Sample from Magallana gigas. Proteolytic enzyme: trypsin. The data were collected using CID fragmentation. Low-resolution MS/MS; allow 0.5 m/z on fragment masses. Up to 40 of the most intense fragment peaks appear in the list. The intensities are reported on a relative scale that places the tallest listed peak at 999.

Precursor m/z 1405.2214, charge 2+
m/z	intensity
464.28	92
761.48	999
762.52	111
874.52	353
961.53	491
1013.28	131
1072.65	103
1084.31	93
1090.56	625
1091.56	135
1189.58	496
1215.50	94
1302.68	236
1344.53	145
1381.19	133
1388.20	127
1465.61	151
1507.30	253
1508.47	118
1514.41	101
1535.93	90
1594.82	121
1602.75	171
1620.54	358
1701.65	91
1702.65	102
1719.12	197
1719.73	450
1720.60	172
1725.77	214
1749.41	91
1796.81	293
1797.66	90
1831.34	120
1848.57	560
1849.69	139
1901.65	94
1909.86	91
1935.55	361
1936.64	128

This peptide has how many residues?
25 residues long.

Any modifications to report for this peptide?
Modifications to report: none.

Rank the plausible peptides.
VDVDENVEIAMEYLVESLPTVIGFK - very high

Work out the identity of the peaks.
  761.48 y7
  1090.56 y10
  1848.57 b16
  1189.58 y11
  961.53 y9
  1719.73 b15
  1935.55 b17
  1620.54 b14
  874.52 y8
  1796.81 y16
  1302.68 y12
  1725.77 y15
  1720.60 b15 13C
  1602.75 b14-H2O
  1465.61 y13
  1344.53 b12
  1849.69 b16 13C
  1091.56 y10 13C
  1013.28 b9
  1936.64 b17 13C
  1594.82 y14
  762.52 y7 13C
  1072.65 y10-H2O
  1215.50 b11
  1084.31 b10
  464.28 y4
  1701.65 b15-H2O
  1909.86 y17
  1797.66 y16 13C

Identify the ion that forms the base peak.
The peak at m/z 761.48 comes from y7, that is, the last 7 residues (PTVIGFK), charge 1+.